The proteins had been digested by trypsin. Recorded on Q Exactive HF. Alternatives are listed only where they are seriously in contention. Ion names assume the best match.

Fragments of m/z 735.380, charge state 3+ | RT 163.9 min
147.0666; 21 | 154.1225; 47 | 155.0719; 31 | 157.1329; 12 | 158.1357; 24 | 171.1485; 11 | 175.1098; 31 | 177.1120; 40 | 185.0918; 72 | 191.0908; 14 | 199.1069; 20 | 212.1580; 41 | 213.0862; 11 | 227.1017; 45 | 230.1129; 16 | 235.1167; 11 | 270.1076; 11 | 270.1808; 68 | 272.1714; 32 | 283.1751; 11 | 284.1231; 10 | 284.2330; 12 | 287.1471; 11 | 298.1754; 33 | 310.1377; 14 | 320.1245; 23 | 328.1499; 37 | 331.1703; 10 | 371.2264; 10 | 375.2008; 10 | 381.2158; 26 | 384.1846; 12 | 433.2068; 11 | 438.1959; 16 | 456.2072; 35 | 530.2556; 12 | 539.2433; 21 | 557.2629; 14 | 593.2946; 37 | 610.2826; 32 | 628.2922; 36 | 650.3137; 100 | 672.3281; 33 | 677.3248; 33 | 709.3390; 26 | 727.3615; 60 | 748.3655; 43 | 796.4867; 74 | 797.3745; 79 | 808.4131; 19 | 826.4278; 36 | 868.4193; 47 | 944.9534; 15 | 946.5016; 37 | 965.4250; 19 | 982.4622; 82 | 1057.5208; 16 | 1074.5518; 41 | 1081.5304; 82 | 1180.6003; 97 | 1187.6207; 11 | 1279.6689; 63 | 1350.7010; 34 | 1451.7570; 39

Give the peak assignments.
381.2158 is y3 | 593.2946 is y5 | 650.3137 is y6 | 797.3745 is y7 | 868.4193 is y8 | 982.4622 is y9 | 1081.5304 is y10 | 1180.6003 is y11 | 1279.6689 is y12 | 1350.7010 is y13 | 1451.7570 is y14 | 185.0918 is b2 | 298.1754 is b3 | 270.1808 is a3 | 199.1069 is internal-PE-CO | 213.0862 is internal-PD | 227.1017 is internal-PE | 230.1129 is internal-TQ | 270.1076 is internal-GPD | 310.1377 is internal-PET-H2O | 328.1499 is internal-PET | 371.2264 is internal-TAVV | 456.2072 is internal-PETQ | 628.2922 is internal-PETQTA

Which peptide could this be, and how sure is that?
1. (+42.01)-AAIPETQTAVVVNAFGPDYAK	99%

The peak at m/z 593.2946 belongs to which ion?
The peak at m/z 593.2946 is y5: the last 5 residues (PDYAK), charge 1+.

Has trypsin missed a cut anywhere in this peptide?
None were missed.

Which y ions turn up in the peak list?
y3, y5, y6, y7, y8, y9, y10, y11, y12, y13 and y14.

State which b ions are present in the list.
b2 and b3.